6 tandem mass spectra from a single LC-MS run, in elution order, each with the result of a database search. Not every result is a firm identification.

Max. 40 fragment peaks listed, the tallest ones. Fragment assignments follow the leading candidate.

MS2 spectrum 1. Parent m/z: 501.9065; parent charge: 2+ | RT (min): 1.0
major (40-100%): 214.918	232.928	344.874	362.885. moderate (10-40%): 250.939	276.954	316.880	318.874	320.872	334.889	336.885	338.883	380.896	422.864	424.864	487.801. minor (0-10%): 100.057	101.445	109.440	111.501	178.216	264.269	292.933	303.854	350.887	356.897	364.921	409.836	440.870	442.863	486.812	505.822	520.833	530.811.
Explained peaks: none
Best candidate: no peptide assigned

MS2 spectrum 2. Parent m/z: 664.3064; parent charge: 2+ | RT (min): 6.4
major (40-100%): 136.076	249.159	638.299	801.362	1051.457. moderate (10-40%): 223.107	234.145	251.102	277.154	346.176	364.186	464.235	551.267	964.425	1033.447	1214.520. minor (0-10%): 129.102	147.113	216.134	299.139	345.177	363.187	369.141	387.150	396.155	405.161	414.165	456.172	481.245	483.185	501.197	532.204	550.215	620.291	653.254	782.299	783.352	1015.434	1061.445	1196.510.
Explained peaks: none
Best candidate: no reliable match

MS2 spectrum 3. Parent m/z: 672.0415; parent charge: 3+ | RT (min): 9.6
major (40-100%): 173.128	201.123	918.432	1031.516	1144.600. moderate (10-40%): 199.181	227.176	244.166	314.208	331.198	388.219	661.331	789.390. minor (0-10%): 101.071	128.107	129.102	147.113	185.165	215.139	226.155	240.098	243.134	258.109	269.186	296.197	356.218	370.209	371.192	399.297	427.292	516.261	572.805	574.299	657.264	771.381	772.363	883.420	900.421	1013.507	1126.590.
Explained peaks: none
Best candidate: unassigned

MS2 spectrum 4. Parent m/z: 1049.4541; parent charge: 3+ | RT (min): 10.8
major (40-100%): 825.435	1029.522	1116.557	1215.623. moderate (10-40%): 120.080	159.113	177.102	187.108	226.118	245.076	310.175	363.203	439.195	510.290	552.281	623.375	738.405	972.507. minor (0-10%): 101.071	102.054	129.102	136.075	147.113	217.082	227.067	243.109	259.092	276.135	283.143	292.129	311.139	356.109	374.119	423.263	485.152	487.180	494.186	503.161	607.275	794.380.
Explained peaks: none
Best candidate: unassigned

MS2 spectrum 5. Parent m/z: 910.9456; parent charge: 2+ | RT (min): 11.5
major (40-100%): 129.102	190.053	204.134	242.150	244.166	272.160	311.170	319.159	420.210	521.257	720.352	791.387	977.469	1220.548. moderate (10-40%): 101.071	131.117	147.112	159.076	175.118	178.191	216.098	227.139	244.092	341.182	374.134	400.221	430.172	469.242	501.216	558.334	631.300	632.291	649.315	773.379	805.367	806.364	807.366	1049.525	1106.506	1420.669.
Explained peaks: none
Best candidate: unidentified

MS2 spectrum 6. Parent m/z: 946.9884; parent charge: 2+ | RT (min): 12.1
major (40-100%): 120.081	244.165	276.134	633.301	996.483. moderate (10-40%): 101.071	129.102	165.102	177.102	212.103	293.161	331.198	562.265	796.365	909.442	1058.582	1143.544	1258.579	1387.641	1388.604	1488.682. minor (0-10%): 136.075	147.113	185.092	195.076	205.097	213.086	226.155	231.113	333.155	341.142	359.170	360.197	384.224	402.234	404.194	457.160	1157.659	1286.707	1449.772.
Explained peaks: imm Q = 101.071, a2 = 129.102, imm Y = 136.075, y3 = 360.197, y10 = 1058.582, y11 = 1157.659, y12 = 1286.707, y13 = 1449.772
Best candidate: GVSAEYEVNSSALLLQGR (0.80) or anything else (0.20)

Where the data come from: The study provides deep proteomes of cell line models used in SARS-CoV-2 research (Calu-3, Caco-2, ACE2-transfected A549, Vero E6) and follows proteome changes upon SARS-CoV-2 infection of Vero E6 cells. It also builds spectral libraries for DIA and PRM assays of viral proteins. Sample conditions: material: cells. Digestion protease: trypsin. Instrument | Orbitrap Fusion Lumos.